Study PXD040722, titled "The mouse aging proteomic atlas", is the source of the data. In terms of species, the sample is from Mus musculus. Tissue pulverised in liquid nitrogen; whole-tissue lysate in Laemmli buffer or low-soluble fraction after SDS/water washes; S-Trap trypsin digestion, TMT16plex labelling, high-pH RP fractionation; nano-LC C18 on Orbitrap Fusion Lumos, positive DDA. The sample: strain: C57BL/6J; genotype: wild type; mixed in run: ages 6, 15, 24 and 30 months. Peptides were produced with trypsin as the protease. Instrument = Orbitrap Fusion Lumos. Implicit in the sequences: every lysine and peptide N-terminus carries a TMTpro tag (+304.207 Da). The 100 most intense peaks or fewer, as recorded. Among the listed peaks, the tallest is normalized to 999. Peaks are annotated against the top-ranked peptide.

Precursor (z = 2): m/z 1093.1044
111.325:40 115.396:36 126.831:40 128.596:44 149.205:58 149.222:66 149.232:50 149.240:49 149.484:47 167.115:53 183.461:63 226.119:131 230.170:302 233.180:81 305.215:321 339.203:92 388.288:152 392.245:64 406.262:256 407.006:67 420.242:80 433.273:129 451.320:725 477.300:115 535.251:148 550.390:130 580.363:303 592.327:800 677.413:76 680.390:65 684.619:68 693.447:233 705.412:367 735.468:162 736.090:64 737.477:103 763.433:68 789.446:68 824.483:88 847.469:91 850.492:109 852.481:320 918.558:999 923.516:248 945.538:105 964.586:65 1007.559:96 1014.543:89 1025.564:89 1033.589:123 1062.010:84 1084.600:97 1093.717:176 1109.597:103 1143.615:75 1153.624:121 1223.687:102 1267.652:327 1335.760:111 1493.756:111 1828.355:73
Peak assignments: 451.32 y_1 +K; 580.36 y_2 +E; 693.45 y_3 +I; 918.56 y_5 +PQ; 1033.59 y_6 +D; 406.26 b_1 +T; 477.30 b_2 +A; 592.33 b_3 +D; 705.41 b_4 +L; 852.48 b_5 +F; 923.52 b_6 +A; 1267.65 b_9 +TQD; 677.41 a_4; 824.48 a_5; 1084.60 prec-17^2; 226.12 internal PQ; 339.20 internal PQI; 305.22 cleaved tag
Possible peptides:
- TADLFATQDPQIEK (99%)
Mods: only the fixed ones
Calculated monoisotopic mass: 2184.1923 Da
Mass error: +0.9 ppm
Cleavages seen: 11 of 13
Protein: Estradiol 17-beta-dehydrogenase 11 (Hsd17b11, Q9EQ06)
Protein positions: 126-139
Protein's organism: Mus musculus
Measured neutral mass: 2184.194 Da
Termini: one end was not made by the enzyme
Stretches of unproven order: T7-Q8, P10-Q11